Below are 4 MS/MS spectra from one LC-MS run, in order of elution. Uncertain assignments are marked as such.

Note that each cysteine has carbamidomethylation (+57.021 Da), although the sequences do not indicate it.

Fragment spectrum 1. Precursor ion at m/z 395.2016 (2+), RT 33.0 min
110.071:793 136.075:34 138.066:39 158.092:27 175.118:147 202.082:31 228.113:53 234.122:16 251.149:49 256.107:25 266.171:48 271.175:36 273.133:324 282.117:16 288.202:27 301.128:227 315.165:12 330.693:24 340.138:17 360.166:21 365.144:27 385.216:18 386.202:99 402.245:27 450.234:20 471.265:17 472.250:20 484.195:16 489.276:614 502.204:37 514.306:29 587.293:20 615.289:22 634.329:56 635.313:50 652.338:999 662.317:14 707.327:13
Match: HYSNIR [99%]
Matched intensity: 89%; Organism: Homo sapiens
Fragment assignments:
* 110.071 = immonium H
* 136.075 = immonium Y
* 158.092 = y1-NH3
* 175.118 = y1
* 202.082 = int. SN
* 271.175 = y2-NH3
* 273.133 = a2
* 288.202 = y2
* 301.128 = b2
* 315.165 = int. SNI
* 360.166 = a3
* 365.144 = int. YSN
* 385.216 = y3-NH3
* 402.245 = y3
* 471.265 = y4-H2O
* 472.250 = y4-NH3
* 484.195 = b4-H2O
* 489.276 = y4
* 502.204 = b4
* 587.293 = a5
* 615.289 = b5
* 634.329 = y5-H2O
* 635.313 = y5-NH3
* 652.338 = y5

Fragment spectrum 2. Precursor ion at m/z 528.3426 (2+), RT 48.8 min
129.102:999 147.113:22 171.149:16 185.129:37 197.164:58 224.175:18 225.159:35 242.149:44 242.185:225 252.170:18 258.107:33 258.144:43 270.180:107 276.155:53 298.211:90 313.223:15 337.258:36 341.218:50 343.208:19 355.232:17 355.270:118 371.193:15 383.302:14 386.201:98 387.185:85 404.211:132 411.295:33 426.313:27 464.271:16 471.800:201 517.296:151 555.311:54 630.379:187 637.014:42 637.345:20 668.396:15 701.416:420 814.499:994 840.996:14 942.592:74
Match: LSPKKIIEK [20%] or (ac)-AKIALIKEK [20%] or (ac)-AKLALIKEK [20%] or LKKIPETVK [15%]
Fragment assignments (top candidate):
* 129.102 = y1-H2O
* 147.113 = y1
* 258.144 = y2-H2O
* 270.180 = a3
* 276.155 = y2
* 471.800 = y8++
* 942.592 = y8

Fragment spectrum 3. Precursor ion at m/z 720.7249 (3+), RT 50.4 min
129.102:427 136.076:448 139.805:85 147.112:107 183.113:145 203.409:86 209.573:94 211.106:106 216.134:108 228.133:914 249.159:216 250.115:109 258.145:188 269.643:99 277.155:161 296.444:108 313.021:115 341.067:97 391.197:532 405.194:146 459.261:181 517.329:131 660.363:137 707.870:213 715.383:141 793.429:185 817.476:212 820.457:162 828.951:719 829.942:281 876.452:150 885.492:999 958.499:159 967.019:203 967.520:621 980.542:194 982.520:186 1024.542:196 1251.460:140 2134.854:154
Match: LNYIASKYNLYGKDIKEK [90%]
Matched intensity: 62%; Organism: Homo sapiens
Fragment assignments:
* 129.102 = y1-H2O
* 136.076 = immonium Y
* 147.112 = y1
* 211.106 = b2-NH3
* 216.134 = int. SK
* 228.133 = b2
* 249.159 = int. YI-CO
* 258.145 = y2-H2O
* 277.155 = int. YI
* 391.197 = b3
* 517.329 = y4
* 793.429 = y13++
* 817.476 = y7
* 828.951 = y14++
* 885.492 = y15++
* 958.499 = y16-NH3++
* 967.019 = y16++
* 980.542 = y8

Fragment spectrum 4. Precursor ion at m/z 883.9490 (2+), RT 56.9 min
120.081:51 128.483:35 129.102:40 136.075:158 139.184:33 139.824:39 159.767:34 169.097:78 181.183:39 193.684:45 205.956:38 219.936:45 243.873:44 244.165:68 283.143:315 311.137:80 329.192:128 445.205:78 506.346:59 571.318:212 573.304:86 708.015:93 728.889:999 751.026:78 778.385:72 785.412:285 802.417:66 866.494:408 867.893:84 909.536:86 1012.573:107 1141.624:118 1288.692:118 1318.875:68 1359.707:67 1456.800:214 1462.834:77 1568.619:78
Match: YFPAFEKVLKSHGQD picked at isotope +1 [60%]
Fragment assignments:
* 120.081 = immonium F
* 136.075 = immonium Y
* 283.143 = a2
* 311.137 = b2

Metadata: The origin of the sample is Homo sapiens. Ions fragmented via HCD.